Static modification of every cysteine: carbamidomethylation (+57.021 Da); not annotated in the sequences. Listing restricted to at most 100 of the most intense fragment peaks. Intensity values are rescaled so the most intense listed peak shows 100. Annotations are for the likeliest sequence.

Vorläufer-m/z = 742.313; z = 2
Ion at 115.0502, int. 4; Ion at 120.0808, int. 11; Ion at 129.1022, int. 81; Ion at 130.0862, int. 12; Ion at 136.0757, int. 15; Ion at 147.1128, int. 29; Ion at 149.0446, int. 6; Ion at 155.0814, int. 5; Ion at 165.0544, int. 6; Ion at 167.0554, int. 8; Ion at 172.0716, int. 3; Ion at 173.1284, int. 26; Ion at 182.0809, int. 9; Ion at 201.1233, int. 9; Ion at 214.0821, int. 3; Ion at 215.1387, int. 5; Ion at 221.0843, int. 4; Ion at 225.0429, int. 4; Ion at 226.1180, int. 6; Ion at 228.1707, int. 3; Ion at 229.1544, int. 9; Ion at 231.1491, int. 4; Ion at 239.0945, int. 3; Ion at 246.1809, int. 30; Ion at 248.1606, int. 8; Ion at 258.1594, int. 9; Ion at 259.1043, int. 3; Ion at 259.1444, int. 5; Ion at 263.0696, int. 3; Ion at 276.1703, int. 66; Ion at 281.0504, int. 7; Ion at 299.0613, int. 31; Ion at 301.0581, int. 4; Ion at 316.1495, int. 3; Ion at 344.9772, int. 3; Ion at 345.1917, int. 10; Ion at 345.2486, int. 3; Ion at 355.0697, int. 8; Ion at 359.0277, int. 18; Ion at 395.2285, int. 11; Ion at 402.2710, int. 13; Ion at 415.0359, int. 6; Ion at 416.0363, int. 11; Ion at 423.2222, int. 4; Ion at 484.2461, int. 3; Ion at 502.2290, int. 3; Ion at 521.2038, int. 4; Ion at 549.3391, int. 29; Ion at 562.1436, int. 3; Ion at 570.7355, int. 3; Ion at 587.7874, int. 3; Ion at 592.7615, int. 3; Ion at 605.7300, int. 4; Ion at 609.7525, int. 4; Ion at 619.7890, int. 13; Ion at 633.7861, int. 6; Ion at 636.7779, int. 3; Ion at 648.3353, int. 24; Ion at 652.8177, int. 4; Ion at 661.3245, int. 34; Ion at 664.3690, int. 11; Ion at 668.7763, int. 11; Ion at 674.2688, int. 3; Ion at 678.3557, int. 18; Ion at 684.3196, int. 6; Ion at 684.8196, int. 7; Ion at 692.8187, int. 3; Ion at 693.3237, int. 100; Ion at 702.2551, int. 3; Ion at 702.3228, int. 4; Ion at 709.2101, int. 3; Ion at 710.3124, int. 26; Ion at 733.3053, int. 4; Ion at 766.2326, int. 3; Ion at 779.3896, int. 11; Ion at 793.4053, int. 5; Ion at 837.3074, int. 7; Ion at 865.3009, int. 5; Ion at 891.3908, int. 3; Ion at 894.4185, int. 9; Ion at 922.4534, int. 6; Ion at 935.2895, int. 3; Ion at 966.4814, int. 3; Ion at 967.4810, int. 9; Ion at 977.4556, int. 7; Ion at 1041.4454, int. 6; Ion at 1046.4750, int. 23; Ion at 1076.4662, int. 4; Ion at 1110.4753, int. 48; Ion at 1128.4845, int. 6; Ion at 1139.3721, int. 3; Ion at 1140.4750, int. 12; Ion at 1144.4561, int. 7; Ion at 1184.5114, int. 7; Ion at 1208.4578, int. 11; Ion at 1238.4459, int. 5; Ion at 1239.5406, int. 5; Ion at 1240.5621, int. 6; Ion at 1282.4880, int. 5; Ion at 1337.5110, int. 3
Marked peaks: immonium F at 120.0808, y1-H2O at 129.1022, y1-NH3 at 130.0862, y1 at 147.1128, y2-H2O at 228.1707, y2-NH3 at 229.1544, y2 at 246.1809, b2-H2O at 258.1594, b2-NH3 at 259.1444, internal-M[Oxidation]D at 263.0696, b2 at 276.1703, b3-H3PO4 at 345.1917, y3 at 345.2486, y4 at 402.2710, b9-H3PO4^2 at 521.2038, y5 at 549.3391, b10-H3PO4^2 at 570.7355, y11-H3PO4^2 at 619.7890, y11-CH4SO^2 at 636.7779, y6 at 664.3690, y11^2 at 668.7763, prec-H3PO4^2 at 693.3237, prec-CH4SO^2 at 710.3124, prec-H2O^2 at 733.3053, y7 at 779.3896, b7-H3PO4 at 837.3074, y8 at 894.4185, b7 at 935.2895, y9-CH4SO at 977.4556, y9 at 1041.4454, y10-H3PO4 at 1110.4753, b9 at 1139.3721, b10-H3PO4 at 1140.4750, y10-CH4SO at 1144.4561, y10 at 1208.4578, b10 at 1238.4459, b11-H3PO4 at 1239.5406, b11 at 1337.5110
Matches:
* FKS[Phospho]M[Oxidation]DDDFGVVK: near certain, 99%
PTMs: phosphorylation on S3 and oxidation on M4; Elemental formula: C62H95N14O24PS; Share of listed intensity explained: 58%; Bond coverage: 11 of 11; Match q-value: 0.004; From protein: Segment polarity protein dishevelled homolog DVL-3 (DVL3, Q92997); Location: 46-57; Species: Homo sapiens; Precursor neutral mass: 1482.611 Da; Peptide ends: one end was not made by the enzyme; Stretches of unproven order: none

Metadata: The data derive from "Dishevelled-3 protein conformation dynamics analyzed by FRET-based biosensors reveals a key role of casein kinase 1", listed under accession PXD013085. The sample was obtained from Homo sapiens. Conditions of this sample: strain: HEK293; material: immunoprecipitated FLAG-DVL3 gel band from cells; genotype: FLAG-DVL3 overexpression; extract: TiO2 phosphopeptide enrichment; method: nanoLC-MS/MS DDA HCD, 65 min gradient. Digestion: trypsin. Fragmented using HCD.